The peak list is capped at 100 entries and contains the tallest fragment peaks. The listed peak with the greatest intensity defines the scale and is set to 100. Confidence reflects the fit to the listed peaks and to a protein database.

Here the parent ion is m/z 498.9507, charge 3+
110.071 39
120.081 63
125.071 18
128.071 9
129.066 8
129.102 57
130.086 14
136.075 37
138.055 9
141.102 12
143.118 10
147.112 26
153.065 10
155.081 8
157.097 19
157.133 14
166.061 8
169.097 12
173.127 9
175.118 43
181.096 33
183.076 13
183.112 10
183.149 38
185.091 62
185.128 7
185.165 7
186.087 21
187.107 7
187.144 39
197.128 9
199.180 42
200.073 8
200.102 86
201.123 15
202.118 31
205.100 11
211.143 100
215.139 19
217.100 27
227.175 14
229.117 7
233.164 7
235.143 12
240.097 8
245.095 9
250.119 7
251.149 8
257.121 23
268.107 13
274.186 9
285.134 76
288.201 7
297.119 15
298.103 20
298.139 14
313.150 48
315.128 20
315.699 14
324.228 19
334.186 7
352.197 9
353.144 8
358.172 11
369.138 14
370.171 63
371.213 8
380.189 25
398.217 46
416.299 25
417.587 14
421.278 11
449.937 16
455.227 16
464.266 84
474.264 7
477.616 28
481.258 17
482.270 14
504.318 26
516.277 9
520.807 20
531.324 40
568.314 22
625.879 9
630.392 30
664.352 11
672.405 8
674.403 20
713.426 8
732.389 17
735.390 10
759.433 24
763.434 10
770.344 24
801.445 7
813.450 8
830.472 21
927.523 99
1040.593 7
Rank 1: M[Oxidation]PPLIPAEVDKIR
Reliability: 0.99
PTMs: oxidation on M1
Formula: C67H115N17O19S
Monoisotopic mass: 1493.8276 Da
Cleavages seen: 11 of 12
From protein: Microtubule-actin cross-linking factor 1, isoforms 6/7 (MACF1, O94854)
Location: 2043-2055
Organism: Homo sapiens
Order not shown by the fragments: P3-L4
Assignments:
175.118: y1
181.096: b2-CH4SO
217.100: a2
245.095: b2
288.201: y2
298.139: int(PAE)
315.699: y5 2+
324.228: int(PLI)
371.213: y6-H2O 2+
416.299: y3
417.587: y11 3+
421.278: int(PPLI)
449.937: y12 3+
455.227: b4
464.266: y8 2+
477.616: p-CH4SO 3+
504.318: b5-CH4SO
520.807: y9 2+
531.324: y4
568.314: b5
625.879: y11 2+
630.392: y5
672.405: b7-CH4SO
674.403: y12 2+
759.433: y6
801.445: b8-CH4SO
813.450: y7-NH3
830.472: y7
927.523: y8

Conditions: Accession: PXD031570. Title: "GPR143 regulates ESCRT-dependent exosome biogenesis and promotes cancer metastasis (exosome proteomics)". Source organism: Homo sapiens. Conditions of this sample: strain: MCF7; material: exosomes. The instrument used was Q Exactive.